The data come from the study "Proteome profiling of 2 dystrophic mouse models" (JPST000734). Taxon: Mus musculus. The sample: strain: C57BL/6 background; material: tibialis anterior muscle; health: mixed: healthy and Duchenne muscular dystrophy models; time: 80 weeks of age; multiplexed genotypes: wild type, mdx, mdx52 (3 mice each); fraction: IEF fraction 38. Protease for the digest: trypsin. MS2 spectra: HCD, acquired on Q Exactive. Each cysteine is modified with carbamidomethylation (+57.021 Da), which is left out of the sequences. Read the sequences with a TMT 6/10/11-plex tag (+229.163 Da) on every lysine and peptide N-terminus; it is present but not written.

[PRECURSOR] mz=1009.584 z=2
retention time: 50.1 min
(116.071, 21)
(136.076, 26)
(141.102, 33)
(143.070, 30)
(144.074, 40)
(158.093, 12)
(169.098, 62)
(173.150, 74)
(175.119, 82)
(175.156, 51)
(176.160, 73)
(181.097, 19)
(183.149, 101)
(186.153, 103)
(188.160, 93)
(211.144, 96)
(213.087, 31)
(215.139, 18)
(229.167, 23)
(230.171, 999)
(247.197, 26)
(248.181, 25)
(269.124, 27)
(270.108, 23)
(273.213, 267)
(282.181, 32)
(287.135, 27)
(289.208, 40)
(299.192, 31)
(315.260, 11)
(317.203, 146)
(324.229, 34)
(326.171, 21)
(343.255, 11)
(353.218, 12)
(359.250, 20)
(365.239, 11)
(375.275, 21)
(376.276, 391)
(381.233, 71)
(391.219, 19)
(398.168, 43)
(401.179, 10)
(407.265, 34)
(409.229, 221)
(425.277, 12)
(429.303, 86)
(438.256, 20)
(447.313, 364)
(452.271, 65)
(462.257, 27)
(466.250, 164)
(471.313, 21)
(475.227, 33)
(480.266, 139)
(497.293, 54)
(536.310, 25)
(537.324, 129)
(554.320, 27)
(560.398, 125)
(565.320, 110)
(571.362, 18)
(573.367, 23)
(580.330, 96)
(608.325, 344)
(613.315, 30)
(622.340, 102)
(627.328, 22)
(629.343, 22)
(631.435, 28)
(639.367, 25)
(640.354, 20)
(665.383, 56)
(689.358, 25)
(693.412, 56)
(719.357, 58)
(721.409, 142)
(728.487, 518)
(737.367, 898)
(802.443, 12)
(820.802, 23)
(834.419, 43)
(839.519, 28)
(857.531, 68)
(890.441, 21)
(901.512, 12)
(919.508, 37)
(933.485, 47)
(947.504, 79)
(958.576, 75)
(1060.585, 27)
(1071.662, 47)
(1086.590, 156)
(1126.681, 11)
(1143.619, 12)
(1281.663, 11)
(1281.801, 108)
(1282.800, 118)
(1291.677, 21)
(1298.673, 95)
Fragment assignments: none
Candidate sequences: unidentified
Neutral mass: 2017.153 Da